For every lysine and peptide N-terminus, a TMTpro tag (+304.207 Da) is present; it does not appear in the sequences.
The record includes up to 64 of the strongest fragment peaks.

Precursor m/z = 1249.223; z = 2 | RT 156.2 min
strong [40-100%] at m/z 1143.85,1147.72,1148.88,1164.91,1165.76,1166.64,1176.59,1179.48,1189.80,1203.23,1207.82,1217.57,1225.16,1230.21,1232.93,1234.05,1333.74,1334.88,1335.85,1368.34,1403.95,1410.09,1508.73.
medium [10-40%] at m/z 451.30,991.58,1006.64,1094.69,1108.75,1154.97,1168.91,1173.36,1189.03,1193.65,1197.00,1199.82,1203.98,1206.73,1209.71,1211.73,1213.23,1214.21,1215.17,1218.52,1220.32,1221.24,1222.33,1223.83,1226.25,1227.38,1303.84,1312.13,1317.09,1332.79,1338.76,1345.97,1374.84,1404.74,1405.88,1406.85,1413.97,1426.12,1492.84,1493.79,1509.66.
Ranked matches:
#1 IFTLNLSAPFISQFYK [probable]
Modifications: only the fixed ones | Theoretical neutral mass: 2496.4278 Da | Intensity explained: 4% | Backbone bonds with an ion: 3 of 15 | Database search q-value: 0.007 | Protein match: Adenosine kinase (ADK, P55263) | Protein positions: 209-224 | Neutral mass: 2496.431 Da
Ions assigned: 451.30 (y1), 1333.74 (y8), 1006.64 (b6)

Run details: Material from Homo sapiens was analysed. The sample: strain: HEK293T; material: cultured cells; extract: AHA-labelled newly synthesized proteins, streptavidin enrichment. Digestion protease: trypsin. Spectra from Orbitrap Fusion Lumos, fragmentation method CID. Fragments were measured at unit resolution, so match them within 0.5 m/z.